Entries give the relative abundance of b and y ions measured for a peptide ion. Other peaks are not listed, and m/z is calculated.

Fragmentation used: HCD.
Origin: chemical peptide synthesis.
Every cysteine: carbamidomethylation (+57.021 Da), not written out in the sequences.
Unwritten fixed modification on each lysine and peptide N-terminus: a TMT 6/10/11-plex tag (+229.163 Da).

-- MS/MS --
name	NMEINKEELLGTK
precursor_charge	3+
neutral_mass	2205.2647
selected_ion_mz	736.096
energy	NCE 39
Product m/z, norm. int., ion
344.213, 519, b1
376.276, 609, y1
475.254, 240, b2
477.323, 270, y2
534.345, 999, y3
594.844, 200, b6++
604.296, 689, b3
647.429, 569, y4
659.365, 420, b7++
688.432, 110, y8++
717.380, 260, b4
723.887, 979, b8++
745.453, 240, y9++
760.513, 370, y5
780.429, 569, b9++
801.995, 210, y10++
831.423, 170, b5
836.971, 290, b10++
865.482, 150, b11++
866.516, 140, y11++
889.556, 200, y6
916.005, 50, b12++
932.037, 140, y12++
1018.598, 230, y7
1317.724, 50, b7

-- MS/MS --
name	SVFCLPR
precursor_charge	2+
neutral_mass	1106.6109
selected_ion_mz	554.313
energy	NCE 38
Product m/z, norm. int., ion
175.119, 326, y1
272.172, 368, y2
317.202, 294, b1
385.256, 95, y3
416.271, 389, b2
563.339, 673, b3
692.355, 242, y5
723.370, 999, b4
791.423, 189, y6
836.454, 431, b5

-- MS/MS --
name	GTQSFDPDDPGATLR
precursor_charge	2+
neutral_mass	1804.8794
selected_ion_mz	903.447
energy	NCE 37
Product m/z, norm. int., ion
175.119, 90, y1
287.192, 40, b1
288.203, 20, y2
388.239, 50, b2
389.251, 20, y3
516.298, 70, b3
517.309, 20, y5
603.330, 70, b4
614.362, 999, y6
729.389, 40, y7
750.398, 40, b5
865.425, 300, b6
941.469, 110, y9
1077.505, 40, b8
1192.532, 100, b9

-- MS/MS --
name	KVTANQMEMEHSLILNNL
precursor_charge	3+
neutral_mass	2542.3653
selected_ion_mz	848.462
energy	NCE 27
Product m/z, norm. int., ion
246.145, 384, y2
343.752, 77, b2++
360.188, 384, y3
394.276, 77, b3++
473.272, 308, y4
486.816, 154, b5++
550.845, 384, b6++
680.887, 461, b8++
746.407, 308, b9++
810.928, 999, b10++
879.458, 615, b11++
922.974, 692, b12++
979.516, 615, b13++
1036.058, 922, b14++
1092.600, 384, b15++
1149.621, 230, b16++